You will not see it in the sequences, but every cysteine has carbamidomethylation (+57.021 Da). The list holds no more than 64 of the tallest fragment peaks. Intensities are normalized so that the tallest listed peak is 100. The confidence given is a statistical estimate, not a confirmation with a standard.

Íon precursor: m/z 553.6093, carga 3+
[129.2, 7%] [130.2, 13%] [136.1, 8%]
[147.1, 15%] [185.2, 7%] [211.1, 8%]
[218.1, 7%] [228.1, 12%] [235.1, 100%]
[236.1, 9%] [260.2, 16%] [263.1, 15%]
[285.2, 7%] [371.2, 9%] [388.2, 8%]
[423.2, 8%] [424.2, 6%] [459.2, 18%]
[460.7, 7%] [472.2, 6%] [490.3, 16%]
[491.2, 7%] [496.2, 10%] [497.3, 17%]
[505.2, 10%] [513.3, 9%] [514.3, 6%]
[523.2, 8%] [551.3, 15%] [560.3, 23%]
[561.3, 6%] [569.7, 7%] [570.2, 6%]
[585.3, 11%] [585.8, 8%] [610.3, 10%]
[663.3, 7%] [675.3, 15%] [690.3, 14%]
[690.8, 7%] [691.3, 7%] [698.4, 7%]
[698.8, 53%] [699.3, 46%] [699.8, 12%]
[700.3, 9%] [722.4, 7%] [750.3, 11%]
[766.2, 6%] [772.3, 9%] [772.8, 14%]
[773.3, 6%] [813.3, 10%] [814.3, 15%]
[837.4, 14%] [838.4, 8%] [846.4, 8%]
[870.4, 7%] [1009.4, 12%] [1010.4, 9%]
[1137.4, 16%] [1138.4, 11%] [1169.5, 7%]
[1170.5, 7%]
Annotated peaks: y1 147.1, y2 260.2, y3 388.2, y4 459.2, y5 560.3, y6 675.3, y8 846.4, y11 1169.5, y11++ 585.3, y12++ 663.3, y13++ 698.8, y14++ 772.8, b2 263.1, b4 490.3, b7 813.3, b8 870.4, y3-NH3 371.2, b4-H2O 472.2, b5-NH3 570.2, a2 235.1, b4 M+1 491.2, y5 M+1 561.3
Potential peptides:
#1 N[Deamidated]FARPPEGNDTAQIK (prob. 0.95)
Modified residues: deamidation on N1
Chemical formula: C71H111N21O25
Share of listed intensity explained: 47%
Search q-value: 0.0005
Source protein: Extracellular solute-binding protein, family 1 (Tery_3377, Q10Z45)
Residues: 201-215
Species: Trichodesmium erythraeum

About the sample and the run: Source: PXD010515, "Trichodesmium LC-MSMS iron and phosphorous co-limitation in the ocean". Origin (species): Trichodesmium erythraeum IMS101. The sample: strain: IMS101. Proteins were subjected to digestion with trypsin. MS/MS acquired on Orbitrap Fusion. Fragment tolerance: 0.5 m/z.